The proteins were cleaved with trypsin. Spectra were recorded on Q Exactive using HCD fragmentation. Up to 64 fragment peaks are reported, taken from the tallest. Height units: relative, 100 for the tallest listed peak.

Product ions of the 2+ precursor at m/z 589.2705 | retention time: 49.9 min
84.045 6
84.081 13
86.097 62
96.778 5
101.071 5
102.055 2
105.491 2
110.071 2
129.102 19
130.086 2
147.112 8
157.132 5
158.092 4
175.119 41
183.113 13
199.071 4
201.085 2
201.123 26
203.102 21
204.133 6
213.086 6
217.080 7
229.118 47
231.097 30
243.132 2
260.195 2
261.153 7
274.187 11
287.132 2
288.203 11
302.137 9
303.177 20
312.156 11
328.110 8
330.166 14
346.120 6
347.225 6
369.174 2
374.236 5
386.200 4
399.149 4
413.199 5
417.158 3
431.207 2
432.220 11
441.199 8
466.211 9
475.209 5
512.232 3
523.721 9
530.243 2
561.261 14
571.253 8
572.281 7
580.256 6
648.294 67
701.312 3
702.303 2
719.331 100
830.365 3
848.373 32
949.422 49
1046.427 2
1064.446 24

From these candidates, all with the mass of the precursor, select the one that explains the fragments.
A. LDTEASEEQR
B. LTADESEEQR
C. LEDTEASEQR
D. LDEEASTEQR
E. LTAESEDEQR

A fits best.

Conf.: 99%
Interpreted peaks: 84.05 -> imm E-H2O; 86.10 -> imm L/I; 101.07 -> imm Q; 102.06 -> imm E; 158.09 -> y(1)-NH3; 175.12 -> y(1); 199.07 -> DT-H2O internal; 201.09 -> EA internal; 201.12 -> a(2); 203.10 -> TE-CO internal; 213.09 -> TE-H2O internal; 217.08 -> DT internal; 229.12 -> b(2); 231.10 -> TE internal; 302.14 -> TEA internal; 303.18 -> y(2); 312.16 -> b(3)-H2O; 330.17 -> b(3); 417.16 -> DTEA internal; 432.22 -> y(3); 441.20 -> b(4)-H2O; 466.21 -> y(8)-H2O++; 475.21 -> y(8)++; 512.23 -> b(5)-H2O; 523.72 -> y(9)-H2O++; 530.24 -> b(5); 561.26 -> y(4); 648.29 -> y(5); 702.30 -> y(6)-NH3; 719.33 -> y(6); 830.37 -> y(7)-H2O; 848.37 -> y(7); 949.42 -> y(8); 1046.43 -> y(9)-H2O; 1064.45 -> y(9)